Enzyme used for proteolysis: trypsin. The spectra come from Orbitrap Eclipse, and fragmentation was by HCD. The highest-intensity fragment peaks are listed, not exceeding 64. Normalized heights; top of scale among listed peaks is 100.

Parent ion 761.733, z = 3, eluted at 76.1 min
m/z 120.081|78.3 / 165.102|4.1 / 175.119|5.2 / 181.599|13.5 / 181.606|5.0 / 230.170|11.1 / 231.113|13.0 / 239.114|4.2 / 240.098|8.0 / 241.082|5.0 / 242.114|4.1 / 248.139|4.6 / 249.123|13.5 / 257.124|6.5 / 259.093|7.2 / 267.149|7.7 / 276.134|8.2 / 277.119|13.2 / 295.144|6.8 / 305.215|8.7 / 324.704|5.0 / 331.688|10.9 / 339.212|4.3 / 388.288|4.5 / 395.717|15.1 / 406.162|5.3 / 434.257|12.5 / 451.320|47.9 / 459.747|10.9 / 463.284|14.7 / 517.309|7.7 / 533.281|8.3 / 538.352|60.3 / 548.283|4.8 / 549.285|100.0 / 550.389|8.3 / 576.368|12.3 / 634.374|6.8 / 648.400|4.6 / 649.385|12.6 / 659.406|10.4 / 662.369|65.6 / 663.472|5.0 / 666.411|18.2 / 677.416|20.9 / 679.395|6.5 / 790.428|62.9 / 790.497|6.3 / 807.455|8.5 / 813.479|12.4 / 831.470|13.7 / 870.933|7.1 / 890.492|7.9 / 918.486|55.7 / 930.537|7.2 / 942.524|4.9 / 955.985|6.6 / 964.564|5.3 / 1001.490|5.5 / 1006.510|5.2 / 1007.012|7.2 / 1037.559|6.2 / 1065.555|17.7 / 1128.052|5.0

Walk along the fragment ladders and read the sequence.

For precursor m/z 761.733 and charge 3+: neutral mass 2282.177 Da.

Beginning at water plus a proton (19.018), read the y ions from the C-terminus:
y1 451.320: +432.302 = K(+304.21)
y2 538.352: +87.032 = S
y3 666.411: +128.059 = Q
y4 813.479: +147.068 = F
y5 942.524: +129.045 = E
Delta mass, final y ion to intact peptide (MH+): 1340.66 = residues not identified by this step

b series from the N-terminal end, starting value H+ (1.007):
b1 434.257: +433.250 = E with the terminal +304.21
b2 549.285: +115.028 = D
b3 662.369: +113.084 = L/I
b4 790.428: +128.059 = Q
b5 918.486: +128.058 = Q
b6 1065.555: +147.069 = F

b 1065.555 plus y 942.524 differs from the neutral mass plus two protons by 276.11 = possibly E + F

That gives (tmtpro)-EDLQQF[276.11]EFQSK(tmtpro); these steps do not settle the rest. L stands for leucine or isoleucine, which have the same mass.

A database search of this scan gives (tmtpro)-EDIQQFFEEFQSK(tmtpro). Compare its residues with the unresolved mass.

FE weighs 276.111, for the gap of 276.11.
Total: 2282.172 Da calculated, 2282.177 Da from the precursor.

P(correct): 99%
Peak identities: imm F at 120.081, internal EE-H2O at 241.082, internal QF-CO at 248.139, internal FE-CO at 249.123, internal QQ at 257.124, internal EE at 259.093, internal FF-CO at 267.149, internal QF at 276.134, internal FE at 277.119, internal FF at 295.144, tag ion at 305.215, y3-H2O++ at 324.704, internal FEE at 406.162, b1 at 434.257, y1 at 451.320, y2 at 538.352, b2 at 549.285, a3 at 634.374, y3-H2O at 648.400, y3-NH3 at 649.385, b3 at 662.369, y3 at 666.411, b4 at 790.428, y4 at 813.479, a5 at 890.492, b5 at 918.486, y5 at 942.524, a6 at 1037.559, b6 at 1065.555